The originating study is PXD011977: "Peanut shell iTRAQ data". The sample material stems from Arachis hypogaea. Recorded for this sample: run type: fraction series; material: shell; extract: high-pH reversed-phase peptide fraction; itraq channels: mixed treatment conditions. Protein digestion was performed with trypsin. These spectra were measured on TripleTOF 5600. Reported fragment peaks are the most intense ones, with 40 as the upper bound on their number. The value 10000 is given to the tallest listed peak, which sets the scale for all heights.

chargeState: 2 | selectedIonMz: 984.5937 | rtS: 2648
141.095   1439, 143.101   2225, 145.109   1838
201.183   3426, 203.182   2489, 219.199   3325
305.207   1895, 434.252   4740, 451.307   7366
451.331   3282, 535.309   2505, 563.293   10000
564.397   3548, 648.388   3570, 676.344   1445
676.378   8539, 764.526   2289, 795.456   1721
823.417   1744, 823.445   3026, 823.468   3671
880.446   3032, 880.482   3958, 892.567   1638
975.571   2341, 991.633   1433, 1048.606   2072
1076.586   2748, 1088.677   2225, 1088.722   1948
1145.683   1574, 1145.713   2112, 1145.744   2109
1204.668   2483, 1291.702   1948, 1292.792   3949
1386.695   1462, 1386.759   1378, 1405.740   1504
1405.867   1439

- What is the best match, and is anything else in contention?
  [iTRAQ8plex]-EEIFGPVQSILK[iTRAQ8plex]
Confidence: very high

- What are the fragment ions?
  [(451.307, "y1"), (564.397, "y2"), (764.526, "y4"), (892.567, "y5"), (991.633, "y6"), (1088.677, "y7"), (1145.713, "y8"), (1292.792, "y9"), (1405.867, "y10"), (434.252, "b1"), (563.293, "b2"), (676.378, "b3"), (823.445, "b4"), (880.482, "b5"), (1076.586, "b7"), (1204.668, "b8"), (1291.702, "b9"), (1386.759, "b10-H2O"), (535.309, "a2"), (648.388, "a3"), (975.571, "prec-H2O++")]

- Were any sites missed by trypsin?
  Missed cleavages: none.

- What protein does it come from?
  aldehyde dehydrogenase (NAD(+)) (Ahy_B03g062736, A0A444ZVP7), residues 461 to 472 (shared; other genes: 1).